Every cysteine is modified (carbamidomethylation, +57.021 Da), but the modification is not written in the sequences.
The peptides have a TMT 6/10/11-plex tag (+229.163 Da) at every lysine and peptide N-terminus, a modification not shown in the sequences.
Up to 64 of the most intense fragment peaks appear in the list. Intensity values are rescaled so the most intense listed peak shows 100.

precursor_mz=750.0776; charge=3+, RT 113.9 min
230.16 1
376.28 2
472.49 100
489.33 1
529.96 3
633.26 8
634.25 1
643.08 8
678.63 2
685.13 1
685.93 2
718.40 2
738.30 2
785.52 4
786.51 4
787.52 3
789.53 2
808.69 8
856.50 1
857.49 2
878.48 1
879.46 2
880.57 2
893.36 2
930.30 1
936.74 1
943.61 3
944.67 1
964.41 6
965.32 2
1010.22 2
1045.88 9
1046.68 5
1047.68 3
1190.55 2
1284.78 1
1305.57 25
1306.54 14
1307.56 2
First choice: CGGEPYAPEDPKLK
How sure: 0.99
Not ruled out: none
Modified residues: only the fixed ones; Formula: C92[13C]12H165N20[15N]3O29S; Precursor error: -3.0 ppm; Bond coverage: 6 of 13; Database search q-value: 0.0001; Source protein: 4-trimethylaminobutyraldehyde dehydrogenase (Aldh9a1, Q9JLJ3); Precursor neutral mass: 2247.211 Da; Cleavage: one end was not made by the enzyme; Order not fixed by the main ion series: C1-E4, P5-Y6, P8-E9, P11-L13
Peak assignments:
mz,ion
376.28,y1
943.61,y4
472.49,y4^2+
529.96,y5^2+
1284.78,y7
643.08,y7^2+
678.63,y8^2+
808.69,y10^2+
633.26,b4
893.36,b6
964.41,b7
1190.55,b9
1305.57,b10
634.25,b4 M+1
944.67,y4 M+1
965.32,b7 M+1
1306.54,b10 M+1

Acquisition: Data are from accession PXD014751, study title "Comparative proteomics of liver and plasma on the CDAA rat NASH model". The sample comes from Rattus norvegicus. Conditions of this sample: strain: Han Wistar (RjHan:WI); time: 12 weeks on diet; diet: CDAA and CSAA animals mixed in one TMT plex. The digesting enzyme was trypsin. Setup: Orbitrap Fusion Lumos, CID. Fragment tolerance: 0.5 m/z.